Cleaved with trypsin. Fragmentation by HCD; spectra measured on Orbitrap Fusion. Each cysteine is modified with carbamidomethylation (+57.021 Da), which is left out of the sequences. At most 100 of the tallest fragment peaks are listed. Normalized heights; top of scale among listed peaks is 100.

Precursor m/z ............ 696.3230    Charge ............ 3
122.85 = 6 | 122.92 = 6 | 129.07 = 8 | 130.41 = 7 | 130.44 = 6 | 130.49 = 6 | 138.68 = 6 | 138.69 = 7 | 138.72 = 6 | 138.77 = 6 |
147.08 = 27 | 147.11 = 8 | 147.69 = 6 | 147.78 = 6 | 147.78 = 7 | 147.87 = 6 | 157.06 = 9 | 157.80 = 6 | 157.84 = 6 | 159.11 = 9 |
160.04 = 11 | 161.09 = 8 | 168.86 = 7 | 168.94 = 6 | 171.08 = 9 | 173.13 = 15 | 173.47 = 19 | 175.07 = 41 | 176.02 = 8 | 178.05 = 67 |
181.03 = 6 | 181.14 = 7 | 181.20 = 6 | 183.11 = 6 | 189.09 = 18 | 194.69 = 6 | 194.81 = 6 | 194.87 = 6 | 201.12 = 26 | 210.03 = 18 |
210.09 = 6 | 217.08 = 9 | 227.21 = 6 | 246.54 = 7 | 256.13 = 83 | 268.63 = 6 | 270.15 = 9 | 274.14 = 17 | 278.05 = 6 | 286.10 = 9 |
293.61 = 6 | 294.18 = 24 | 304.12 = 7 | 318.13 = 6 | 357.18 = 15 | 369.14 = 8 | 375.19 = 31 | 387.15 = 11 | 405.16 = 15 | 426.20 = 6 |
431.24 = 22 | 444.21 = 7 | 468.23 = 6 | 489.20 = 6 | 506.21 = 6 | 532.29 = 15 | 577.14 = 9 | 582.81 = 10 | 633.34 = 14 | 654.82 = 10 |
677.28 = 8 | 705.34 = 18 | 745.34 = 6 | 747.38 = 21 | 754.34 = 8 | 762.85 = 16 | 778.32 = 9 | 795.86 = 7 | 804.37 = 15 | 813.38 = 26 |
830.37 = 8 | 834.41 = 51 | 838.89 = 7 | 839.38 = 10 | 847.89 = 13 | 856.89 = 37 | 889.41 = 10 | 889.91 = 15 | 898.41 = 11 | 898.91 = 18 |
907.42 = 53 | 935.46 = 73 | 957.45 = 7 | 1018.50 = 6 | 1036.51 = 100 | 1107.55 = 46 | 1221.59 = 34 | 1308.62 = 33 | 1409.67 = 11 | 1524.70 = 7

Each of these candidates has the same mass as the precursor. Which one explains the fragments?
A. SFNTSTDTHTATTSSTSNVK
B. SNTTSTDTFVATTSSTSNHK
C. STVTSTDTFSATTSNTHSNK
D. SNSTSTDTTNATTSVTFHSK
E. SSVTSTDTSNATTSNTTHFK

The answer is E. Per candidate, the matched b and y ions number 1 for A, 1 for B, 2 for C, 1 for D and 24 for E.

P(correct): 0.99
Peaks accounted for: y1 +K = 147.11, y2 +F = 294.18, y3 +H = 431.24, y4 +T = 532.29, y5 +T = 633.34, y6 +N = 747.38, y7 +S = 834.41, y8 +T = 935.46, y8^2 = 468.23, y9 +T = 1036.51, y10 +A = 1107.55, y11 +N = 1221.59, y12 +S = 1308.62, y12^2 = 654.82, y13 +T = 1409.67, y13^2 = 705.34, y14 +D = 1524.70, y14^2 = 762.85, y15^2 +T = 813.38, y16^2 +S = 856.89, y17^2 +T = 907.42, b2 +SS = 175.07, b3 +V = 274.14, b4 +T = 375.19, y9-H2O = 1018.50, y14-NH3^2 = 754.34, y15-H2O^2 = 804.37, y16-H2O^2 = 847.89, y17-H2O^2 = 898.41, y17-NH3^2 = 898.91, b2-H2O = 157.06, b3-H2O = 256.13, b4-H2O = 357.18, b5-H2O = 444.21, a2 = 147.08, internal TS-CO = 161.09, internal TS-H2O = 171.08, internal VT-CO = 173.13, internal VT-H2O = 183.11, internal TS = 189.09, internal VT = 201.12, internal TD = 217.08, internal STD-H2O = 286.10, internal STD = 304.12, internal TDT = 318.13, internal TSTD = 405.16